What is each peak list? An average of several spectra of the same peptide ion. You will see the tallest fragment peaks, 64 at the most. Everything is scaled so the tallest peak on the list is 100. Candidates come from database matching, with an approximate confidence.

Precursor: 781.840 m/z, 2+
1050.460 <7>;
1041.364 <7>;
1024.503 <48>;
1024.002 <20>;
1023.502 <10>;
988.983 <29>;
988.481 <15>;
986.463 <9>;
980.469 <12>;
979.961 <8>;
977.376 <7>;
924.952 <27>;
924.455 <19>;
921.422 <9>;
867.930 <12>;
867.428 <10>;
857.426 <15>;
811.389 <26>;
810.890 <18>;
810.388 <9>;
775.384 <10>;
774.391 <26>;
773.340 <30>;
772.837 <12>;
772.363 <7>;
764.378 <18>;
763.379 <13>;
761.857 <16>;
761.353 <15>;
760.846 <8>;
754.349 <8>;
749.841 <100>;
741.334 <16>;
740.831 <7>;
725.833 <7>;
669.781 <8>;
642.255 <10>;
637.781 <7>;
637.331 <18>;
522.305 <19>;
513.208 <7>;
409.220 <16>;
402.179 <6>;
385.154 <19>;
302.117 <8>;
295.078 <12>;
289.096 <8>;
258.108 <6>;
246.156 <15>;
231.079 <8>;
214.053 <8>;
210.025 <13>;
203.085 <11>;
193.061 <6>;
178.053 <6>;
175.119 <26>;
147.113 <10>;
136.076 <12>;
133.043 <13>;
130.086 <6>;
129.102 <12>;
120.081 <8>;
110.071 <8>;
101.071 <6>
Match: Q[Gln->pyro-Glu]LC[Carbamidomethyl]QEM[Oxidation]HDLYAR (confidence 99%)
Mods: cyclisation to pyroglutamate on Q1, carbamidomethylation on C3 and oxidation on M6
Matched intensity: 43%
Organism: Escherichia coli
What each peak is:
101.07,Imm-Q
110.07,Imm-H
133.04,Imm-C(cam)
136.08,Imm-Y
175.12,y1
246.16,y2
385.15,b3
402.18,internal-LC[Carbamidomethyl]Q
409.22,y3
513.21,b4
522.31,y4
637.33,y5
637.78,y10-CH4SO++
642.26,b5
669.78,y10++
749.84,parent-CH4SO++
772.84,parent-H2O++
774.39,y6
775.38,y6 13C
857.43,y7-CH4SO
921.42,y7
977.38,b8-CH4SO
986.46,y8-CH4SO
1041.36,b8
1050.46,y8

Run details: Material from Escherichia coli was analysed. The experiment used HCD for fragmentation.